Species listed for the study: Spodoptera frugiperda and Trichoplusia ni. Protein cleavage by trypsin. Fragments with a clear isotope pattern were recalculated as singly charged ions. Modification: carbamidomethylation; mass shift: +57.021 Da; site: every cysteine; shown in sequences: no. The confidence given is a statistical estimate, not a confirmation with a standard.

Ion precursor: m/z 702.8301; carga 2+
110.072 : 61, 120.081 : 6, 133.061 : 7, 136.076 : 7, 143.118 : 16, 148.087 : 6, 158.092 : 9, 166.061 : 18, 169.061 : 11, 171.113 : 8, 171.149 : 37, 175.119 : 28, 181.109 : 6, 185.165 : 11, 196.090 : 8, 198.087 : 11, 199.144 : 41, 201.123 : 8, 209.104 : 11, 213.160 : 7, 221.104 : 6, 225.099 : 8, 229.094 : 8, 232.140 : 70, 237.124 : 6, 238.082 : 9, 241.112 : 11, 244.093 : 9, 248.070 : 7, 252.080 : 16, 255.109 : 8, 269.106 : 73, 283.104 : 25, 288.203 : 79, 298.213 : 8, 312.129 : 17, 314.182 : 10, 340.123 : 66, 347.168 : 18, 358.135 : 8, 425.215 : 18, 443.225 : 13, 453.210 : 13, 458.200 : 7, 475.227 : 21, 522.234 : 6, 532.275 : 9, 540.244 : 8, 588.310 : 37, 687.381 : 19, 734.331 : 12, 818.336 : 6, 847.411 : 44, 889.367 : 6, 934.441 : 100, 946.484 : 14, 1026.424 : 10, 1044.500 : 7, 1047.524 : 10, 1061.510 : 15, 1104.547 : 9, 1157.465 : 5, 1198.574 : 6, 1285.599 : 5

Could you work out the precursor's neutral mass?
1403.646 Da, the result of (m/z minus 1.00728) times 2.

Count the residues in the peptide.
Residues: 14.

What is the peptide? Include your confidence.
  EGGGGISCVLQDGR (confidence 99%)

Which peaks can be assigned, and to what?
143.118: internal GI-CO
158.092: y1-NH3
169.061: b2-H2O
171.113: internal GI
175.119: y1
185.165: internal VL-CO
201.123: internal IS
213.160: internal VL
229.094: internal GGGG
232.140: y2
244.093: b3
248.070: internal SC
283.104: b4-H2O
340.123: b5-H2O
347.168: y3
358.135: b5
453.210: b6-H2O
458.200: y4-NH3
475.227: y4
540.244: b7-H2O
588.310: y5
687.381: y6
847.411: y7
934.441: y8
1047.524: y9
1104.547: y10

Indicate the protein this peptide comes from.
coproporphyrinogen oxidase (LOC118276437, A0A9R0EQH0, Spodoptera frugiperda), residues 139 to 152; the same sequence is also encoded elsewhere (other genes: 1).

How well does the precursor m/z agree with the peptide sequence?
Theoretical m/z 702.8304; mass error -0.5 ppm.

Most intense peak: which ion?
The ion y8 gives the peak at m/z 934.441; it corresponds to the last 8 residues (SCVLQDGR), charge 1+.